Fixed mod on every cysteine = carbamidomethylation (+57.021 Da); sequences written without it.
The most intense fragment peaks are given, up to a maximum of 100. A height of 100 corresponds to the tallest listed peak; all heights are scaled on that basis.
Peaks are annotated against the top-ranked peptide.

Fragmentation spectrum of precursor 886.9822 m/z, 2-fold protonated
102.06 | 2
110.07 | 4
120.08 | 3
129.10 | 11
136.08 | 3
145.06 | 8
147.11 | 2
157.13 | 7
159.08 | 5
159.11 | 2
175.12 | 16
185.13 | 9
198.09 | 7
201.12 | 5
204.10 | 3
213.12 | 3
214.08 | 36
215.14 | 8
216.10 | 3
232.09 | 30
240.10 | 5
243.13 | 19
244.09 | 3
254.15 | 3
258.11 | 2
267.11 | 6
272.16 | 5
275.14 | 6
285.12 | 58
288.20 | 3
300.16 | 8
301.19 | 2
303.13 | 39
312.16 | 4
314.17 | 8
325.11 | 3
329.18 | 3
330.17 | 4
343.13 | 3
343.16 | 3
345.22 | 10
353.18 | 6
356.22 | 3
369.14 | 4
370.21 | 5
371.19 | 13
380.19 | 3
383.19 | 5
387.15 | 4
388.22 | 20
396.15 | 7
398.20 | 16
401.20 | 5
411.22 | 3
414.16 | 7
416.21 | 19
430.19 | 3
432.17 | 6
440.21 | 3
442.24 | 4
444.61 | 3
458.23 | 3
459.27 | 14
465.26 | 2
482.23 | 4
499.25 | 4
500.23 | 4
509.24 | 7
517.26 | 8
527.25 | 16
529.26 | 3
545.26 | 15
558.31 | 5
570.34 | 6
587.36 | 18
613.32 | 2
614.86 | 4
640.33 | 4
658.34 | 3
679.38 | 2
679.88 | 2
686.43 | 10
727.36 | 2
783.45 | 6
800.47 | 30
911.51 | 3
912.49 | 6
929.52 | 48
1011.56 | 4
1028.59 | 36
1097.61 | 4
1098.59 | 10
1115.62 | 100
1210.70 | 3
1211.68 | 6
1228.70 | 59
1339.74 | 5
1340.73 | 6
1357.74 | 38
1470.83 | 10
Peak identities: 102.06: imm E; 145.06: b2; 157.13: int(AL-CO); 159.08: int(SA); 175.12: y1; 185.13: int(AL); 198.09: int(GSA-H2O); 201.12: int(LS); 204.10: a3; 214.08: b3-H2O; 215.14: int(LE-CO); 216.10: int(GSA); 232.09: b3; 243.13: int(LE); 244.09: int(EN); 254.15: int(SAL-H2O); 272.16: int(SAL); 275.14: a4; 285.12: b4-H2O; 288.20: y2; 303.13: b4; 312.16: int(ELS-H2O); 314.17: int(ALE); 329.18: int(GSAL); 330.17: int(ELS); 343.16: int(VEN); 345.22: y3; 356.22: int(LEL); 388.22: a5; 398.20: b5-H2O; 401.20: int(SALE); 416.21: b5; 430.19: int(SVEN); 442.24: y4-NH3; 459.27: y4; 465.26: y8 2+; 517.26: a6; 527.25: b6-H2O; 545.26: b6; 558.31: y10 2+; 570.34: y5-NH3; 587.36: y5; 614.86: y11 2+; 640.33: b7-H2O; 658.34: b7; 679.38: y12 2+; 679.88: y12 2+ iso1; 686.43: y6; 727.36: b8-H2O; 783.45: y7-NH3; 800.47: y7; 911.51: y8-H2O; 912.49: y8-NH3; 929.52: y8; 1011.56: y9-NH3; 1028.59: y9; 1097.61: y10-H2O; 1098.59: y10-NH3; 1115.62: y10; 1210.70: y11-H2O; 1211.68: y11-NH3; 1228.70: y11; 1339.74: y12-H2O; 1340.73: y12-NH3; 1357.74: y12; 1470.83: y13
Putative IDs:
* SGSALELSVENVKNGIR - near certain
Share of listed intensity explained: 85% | Bonds covered: 15 of 16 | Measured neutral mass: 1771.950 Da | Stretches of unproven order: S1-G2

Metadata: Sample source (organism): Homo sapiens. Sample details: clinical group: histologically normal; time: fetal; material: ovary; extract: basic reversed-phase peptide fractionation; method: basic reversed-phase fractionation, LTQ Orbitrap Velos; fraction: 24. The digesting enzyme was trypsin. Fragmentation mode: HCD.